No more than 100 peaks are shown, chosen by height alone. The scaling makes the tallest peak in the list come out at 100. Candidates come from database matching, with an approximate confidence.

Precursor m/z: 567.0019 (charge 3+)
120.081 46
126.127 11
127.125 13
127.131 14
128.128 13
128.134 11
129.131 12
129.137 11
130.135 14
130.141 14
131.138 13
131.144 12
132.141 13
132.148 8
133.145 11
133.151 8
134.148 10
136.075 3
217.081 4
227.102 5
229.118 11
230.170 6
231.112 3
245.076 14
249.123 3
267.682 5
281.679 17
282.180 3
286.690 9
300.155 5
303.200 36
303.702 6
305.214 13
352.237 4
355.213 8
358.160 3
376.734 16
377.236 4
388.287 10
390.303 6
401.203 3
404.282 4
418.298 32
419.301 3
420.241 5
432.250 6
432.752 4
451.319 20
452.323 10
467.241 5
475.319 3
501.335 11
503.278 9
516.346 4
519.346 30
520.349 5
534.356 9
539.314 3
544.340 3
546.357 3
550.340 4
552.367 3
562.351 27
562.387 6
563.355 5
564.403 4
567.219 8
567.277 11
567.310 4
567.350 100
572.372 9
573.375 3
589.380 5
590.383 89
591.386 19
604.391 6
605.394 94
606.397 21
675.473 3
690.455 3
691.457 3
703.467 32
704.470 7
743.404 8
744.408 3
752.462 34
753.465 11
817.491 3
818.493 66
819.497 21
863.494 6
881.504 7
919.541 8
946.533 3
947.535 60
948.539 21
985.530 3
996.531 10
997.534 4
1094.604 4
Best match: [TMTpro]-ITALDEFAT[Dehydrated]K[TMTpro] 0.90
Molecular formula: C66[13C]14H129N13[15N]4O22
Share of listed intensity explained: 77%
From protein: Spectrin alpha chain, non-erythrocytic 1 (SPTAN1, Q13813)
Taxon: Homo sapiens
Measured neutral mass: 1697.984 Da
Order not shown by the fragments: none
Peaks accounted for:
| m/z | ion |
|---|---|
| 605.394 | y3 |
| 590.383 | b3 |
| 818.493 | b5 |
| 947.535 | b6 |
| 120.081 | Imm-F |
| 303.200 | y3^2 |
| 752.462 | y4 |
| 703.467 | b4 |
| 418.298 | b1 |
| 519.346 | b2 |
| 948.539 | b6 isotope |
| 606.397 | y3 isotope |
| 819.497 | b5 isotope |
| 451.319 | y1 |
| 591.386 | b3 isotope |
| 376.734 | y4^2 |
| 245.076 | internal DE |
| 127.131 | reporter ion |
| 130.141 | reporter ion |
| 130.135 | reporter ion |
| 131.138 | reporter ion |
| 132.141 | reporter ion |
| 128.128 | reporter ion |
| 305.214 | cleaved tag |
| 127.125 | reporter ion |
| 129.131 | reporter ion |
| 131.144 | reporter ion |
| 128.134 | reporter ion |
| 133.145 | reporter ion |
| 753.465 | y4 isotope |
| 129.137 | reporter ion |
| 126.127 | reporter ion |
| 229.118 | internal LD |
| 501.335 | b2-H2O |
| 134.148 | reporter ion |
| 452.323 | y1 isotope |
| 996.531 | y6 |
| 572.372 | b3-H2O |
| 534.356 | y2 |
| 132.148 | reporter ion |
| 133.151 | reporter ion |
| 919.541 | a6 |
| 704.470 | b4 isotope |
| 881.504 | y5 |
| 432.250 | y5-H2O^2 |
| 863.494 | y5-H2O |
| 303.702 | y3^2 isotope |
| 562.387 | a3 |
| 390.303 | a1 |
| 267.682 | y2^2 |
| 520.349 | b2 isotope |
| 300.155 | internal ALD |
| 217.081 | internal DE-CO |
| 377.236 | y4^2 isotope |
| 997.534 | y6 isotope |
| 432.752 | y5-H2O^2 isotope |
| 1094.604 | b7 |
| 516.346 | y2-H2O |
| 419.301 | b1 isotope |
| 675.473 | a4 |
| 358.160 | internal LDE |
| 573.375 | b3-H2O isotope |
| 401.203 | internal TALD |

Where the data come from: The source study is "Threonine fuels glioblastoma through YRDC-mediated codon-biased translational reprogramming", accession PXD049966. The sample material stems from Homo sapiens. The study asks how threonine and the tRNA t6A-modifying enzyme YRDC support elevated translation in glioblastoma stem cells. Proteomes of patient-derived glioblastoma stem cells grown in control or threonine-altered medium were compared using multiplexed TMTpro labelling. Recorded for this sample: strain: GSC456; material: glioblastoma stem cells; health: glioblastoma; fraction: 04. The enzyme used for digestion was trypsin. Acquired on Orbitrap Fusion Lumos with HCD.